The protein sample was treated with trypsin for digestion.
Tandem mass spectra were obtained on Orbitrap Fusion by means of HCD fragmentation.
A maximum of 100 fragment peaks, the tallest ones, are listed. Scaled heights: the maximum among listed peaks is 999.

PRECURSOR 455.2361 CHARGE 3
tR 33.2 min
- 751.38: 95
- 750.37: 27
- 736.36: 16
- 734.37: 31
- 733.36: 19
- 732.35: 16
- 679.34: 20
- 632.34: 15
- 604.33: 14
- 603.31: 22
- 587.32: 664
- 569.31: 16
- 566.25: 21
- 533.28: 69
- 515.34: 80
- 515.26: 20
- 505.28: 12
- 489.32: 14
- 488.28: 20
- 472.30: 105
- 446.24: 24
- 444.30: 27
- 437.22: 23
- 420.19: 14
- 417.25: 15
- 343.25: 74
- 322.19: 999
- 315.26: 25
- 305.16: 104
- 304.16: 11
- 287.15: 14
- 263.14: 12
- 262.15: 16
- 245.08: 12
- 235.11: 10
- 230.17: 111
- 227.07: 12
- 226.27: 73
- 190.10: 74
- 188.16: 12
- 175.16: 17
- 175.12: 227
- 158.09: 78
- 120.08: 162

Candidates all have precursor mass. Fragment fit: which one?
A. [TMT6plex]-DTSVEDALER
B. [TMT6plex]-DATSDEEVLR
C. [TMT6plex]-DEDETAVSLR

Answer: A
How many b and y ions match? 9 for A, 1 for B and 1 for C.

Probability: 99%
Assigned peaks: y1-NH3 158.09; y1 175.12; cleaved tag 230.17; y2 304.16; y3 417.25; b2 446.24; y4 488.28; a3 505.28; b3-H2O 515.26; b3 533.28; y5 603.31; b4 632.34; y6 732.35